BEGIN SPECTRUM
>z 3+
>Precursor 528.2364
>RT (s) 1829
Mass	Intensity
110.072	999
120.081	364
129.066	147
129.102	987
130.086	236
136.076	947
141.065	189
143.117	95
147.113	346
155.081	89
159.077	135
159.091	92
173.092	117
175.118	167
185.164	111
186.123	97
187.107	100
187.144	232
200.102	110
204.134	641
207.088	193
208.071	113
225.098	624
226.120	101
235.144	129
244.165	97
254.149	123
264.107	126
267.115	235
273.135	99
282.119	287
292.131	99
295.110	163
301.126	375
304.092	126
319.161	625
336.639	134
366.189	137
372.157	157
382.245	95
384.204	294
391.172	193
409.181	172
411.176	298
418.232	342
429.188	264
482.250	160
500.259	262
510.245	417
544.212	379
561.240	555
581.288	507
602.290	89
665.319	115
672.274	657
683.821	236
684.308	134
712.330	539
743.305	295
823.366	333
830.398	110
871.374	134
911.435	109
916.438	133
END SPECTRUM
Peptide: HYQDQAQMYVDGK - 99%
Modifications: none
Calculated mass: 1581.6882 Da
Precursor error: -0.5 ppm
Backbone bonds with an ion: 11 of 12
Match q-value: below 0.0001
Measured neutral mass: 1581.687 Da
Order not fixed by the main ion series: H1-Y2
Fragment ions: 110.072: imm(H), 129.102: y1-H2O, 136.076: imm(Y), 672.274: b5, 204.134: y2, 319.161: y3, 712.330: y6, 581.288: y5, 544.212: b4, 301.126: b2, 147.113: y1, 418.232: y4, 823.366: y7-NH3, 411.176: b3-H2O, 743.305: b6, 429.188: b3, 130.086: y1-NH3, 267.115: int MY-CO, 295.110: int MY, 372.157: b6²⁺, 336.639: b5²⁺, 871.374: b7, 200.102: int QA, 911.435: y8, 187.107: y2-NH3, 292.131: int YQ, 273.135: a2, 186.123: y2-H2O

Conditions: The origin of the sample is Maribacter sp. MAR_2009_72. Recorded for this sample: strain: MAR_2009_72 (DSM 29384); material: cells; medium: HaHa_100V with 0.3 g/L casamino acids; treatment: galactose; dose: 2 g/L; time: harvest at OD600 0.25. The digesting enzyme was trypsin. Spectra from Q Exactive HF, fragmentation method HCD.